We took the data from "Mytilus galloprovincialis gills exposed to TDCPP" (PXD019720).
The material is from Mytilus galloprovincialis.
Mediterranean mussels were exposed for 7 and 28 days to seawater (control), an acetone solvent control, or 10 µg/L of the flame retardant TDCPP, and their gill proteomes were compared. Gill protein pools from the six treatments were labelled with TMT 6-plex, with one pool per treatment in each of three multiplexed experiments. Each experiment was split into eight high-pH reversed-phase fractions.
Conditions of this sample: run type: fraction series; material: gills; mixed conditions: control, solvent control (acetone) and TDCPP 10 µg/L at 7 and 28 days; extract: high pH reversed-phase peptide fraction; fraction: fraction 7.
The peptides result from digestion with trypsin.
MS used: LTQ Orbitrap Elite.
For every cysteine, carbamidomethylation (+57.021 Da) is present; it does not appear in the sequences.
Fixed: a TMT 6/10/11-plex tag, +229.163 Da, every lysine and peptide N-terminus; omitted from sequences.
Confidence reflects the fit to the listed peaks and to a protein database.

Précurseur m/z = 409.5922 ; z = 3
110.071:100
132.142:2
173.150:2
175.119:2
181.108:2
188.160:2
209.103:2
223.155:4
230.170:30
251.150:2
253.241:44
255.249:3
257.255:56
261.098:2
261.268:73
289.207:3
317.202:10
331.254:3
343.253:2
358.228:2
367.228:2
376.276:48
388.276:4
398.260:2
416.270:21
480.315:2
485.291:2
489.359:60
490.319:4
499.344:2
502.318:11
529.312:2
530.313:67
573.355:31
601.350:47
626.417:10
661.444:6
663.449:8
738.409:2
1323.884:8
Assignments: 376.276 is y1 | 489.359 is y2 | 626.417 is y3 | 317.202 is b1 | 416.270 is b2 | 530.313 is b3 | 601.350 is b4 | 738.409 is b5 | 398.260 is b2-18 | 289.207 is a1 | 388.276 is a2 | 502.318 is a3 | 573.355 is a4 | 181.108 is AH-28 internal | 209.103 is AH internal | 223.155 is HL-28 internal | 251.150 is HL internal | 110.071 is imm H | 230.170 is tag ion
Possible sequences:
1. SVNAHLK (99%)
Modifications: only the fixed ones | Formula: C49[13C]8H97N13[15N]2O14 | Precursor error: -0.1 ppm | Cleavages seen: 6 of 6 | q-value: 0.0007 | Order not shown by the fragments: none